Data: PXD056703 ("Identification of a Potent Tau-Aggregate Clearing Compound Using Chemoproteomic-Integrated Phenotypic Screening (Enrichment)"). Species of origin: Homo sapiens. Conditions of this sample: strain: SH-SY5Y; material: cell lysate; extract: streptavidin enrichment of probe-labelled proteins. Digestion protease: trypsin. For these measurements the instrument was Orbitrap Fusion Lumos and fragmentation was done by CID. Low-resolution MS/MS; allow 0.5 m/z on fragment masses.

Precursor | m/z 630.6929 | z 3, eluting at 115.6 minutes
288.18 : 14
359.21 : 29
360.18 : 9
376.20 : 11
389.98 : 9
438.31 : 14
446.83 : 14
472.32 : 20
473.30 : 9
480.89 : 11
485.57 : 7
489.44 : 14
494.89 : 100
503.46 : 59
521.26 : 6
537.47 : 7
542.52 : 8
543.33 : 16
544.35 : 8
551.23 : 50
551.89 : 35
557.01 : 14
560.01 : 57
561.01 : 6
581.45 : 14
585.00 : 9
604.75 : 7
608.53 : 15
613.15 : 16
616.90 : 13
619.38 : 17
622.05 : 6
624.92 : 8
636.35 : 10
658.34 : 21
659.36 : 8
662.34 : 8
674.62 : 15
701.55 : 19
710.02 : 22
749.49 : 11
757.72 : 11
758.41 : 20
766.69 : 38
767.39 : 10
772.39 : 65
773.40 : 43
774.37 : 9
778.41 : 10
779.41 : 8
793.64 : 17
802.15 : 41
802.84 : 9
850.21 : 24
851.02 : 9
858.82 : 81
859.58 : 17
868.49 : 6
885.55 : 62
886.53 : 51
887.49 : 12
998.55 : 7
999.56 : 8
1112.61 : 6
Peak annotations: y2 (288.18); y3 (359.21); y3 M+1 (360.18); b5++ (389.98); b6++ (446.83); y4 (472.32); b7++ (503.46); b2 (521.26); y5 (543.33); y10++ (557.01); b8++ (560.01); b9++ (616.90); prec-H2O+++ (624.92); b3 (636.35); y6 (658.34); y6 M+1 (659.36); b10++ (674.62); b11++ (710.02); b12++ (766.69); y7 (772.39); b5 (778.41); b13++ (802.15); b14++ (858.82); y8-NH3 (868.49); y8 (885.55); y9 (998.55); y10 (1112.61)
Suggested sequence: YK[+229.1629]DAANLLNDALAIR (secure)
Modifications: a TMT 6/10/11-plex tag on K2
Monoisotopic mass: 1889.0574 Da
Precursor mass error: -0.3 ppm
Matched intensity: 50%
Organism: Homo sapiens